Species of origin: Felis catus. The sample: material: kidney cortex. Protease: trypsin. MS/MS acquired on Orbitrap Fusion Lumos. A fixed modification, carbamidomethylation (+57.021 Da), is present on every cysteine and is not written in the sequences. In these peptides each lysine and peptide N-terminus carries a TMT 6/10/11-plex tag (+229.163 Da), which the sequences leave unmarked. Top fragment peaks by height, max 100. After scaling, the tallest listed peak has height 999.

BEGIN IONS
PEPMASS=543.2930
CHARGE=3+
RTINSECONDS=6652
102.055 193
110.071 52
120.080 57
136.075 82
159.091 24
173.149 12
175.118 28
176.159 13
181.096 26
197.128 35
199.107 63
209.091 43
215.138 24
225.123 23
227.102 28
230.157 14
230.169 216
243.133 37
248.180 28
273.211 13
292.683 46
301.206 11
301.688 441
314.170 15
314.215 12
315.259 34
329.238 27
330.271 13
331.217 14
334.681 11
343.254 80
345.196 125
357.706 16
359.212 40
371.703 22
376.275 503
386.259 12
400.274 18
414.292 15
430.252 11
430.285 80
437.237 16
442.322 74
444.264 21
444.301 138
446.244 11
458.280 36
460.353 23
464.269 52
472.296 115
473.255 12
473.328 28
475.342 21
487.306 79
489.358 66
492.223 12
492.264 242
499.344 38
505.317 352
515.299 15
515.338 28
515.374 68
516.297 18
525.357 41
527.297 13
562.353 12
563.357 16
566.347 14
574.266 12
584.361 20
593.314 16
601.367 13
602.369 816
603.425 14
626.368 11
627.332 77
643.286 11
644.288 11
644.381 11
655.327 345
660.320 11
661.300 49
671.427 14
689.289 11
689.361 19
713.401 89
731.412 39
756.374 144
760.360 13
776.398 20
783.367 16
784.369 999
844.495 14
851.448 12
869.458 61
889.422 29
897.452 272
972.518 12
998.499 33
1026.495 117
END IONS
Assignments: 102.055 immonium E | 120.080 immonium F | 136.075 immonium Y | 199.107 internal EP-CO | 209.091 internal EP-H2O | 215.138 internal EL-CO | 225.123 internal EL-H2O | 227.102 internal EP | 230.169 cleaved tag | 243.133 internal EL | 292.683 y3-H2O++ | 301.688 y3++ | 345.196 b1 | 376.275 y1 | 464.269 a2 | 487.306 y2-H2O | 492.264 b2 | 505.317 y2 | 584.361 y3-H2O | 602.369 y3 | 627.332 a3 | 655.327 b3 | 713.401 y4-H2O | 731.412 y4 | 756.374 a4 | 784.369 b4 | 844.495 y5 | 869.458 a5 | 897.452 b5 | 998.499 a6 | 1026.495 b6
Best candidate: DFYELEPEK
Match confidence: 0.99
Modified residues: only the fixed ones
Calculated mass: 1626.8547 Da
Mass error: +1.5 ppm
Intensity explained: 76%
Bonds covered: 8 of 8
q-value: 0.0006
Source protein: Alpha-1,4 glucan phosphorylase (PYGL, A0ABI7VWS2)
Residues the ladder does not order: none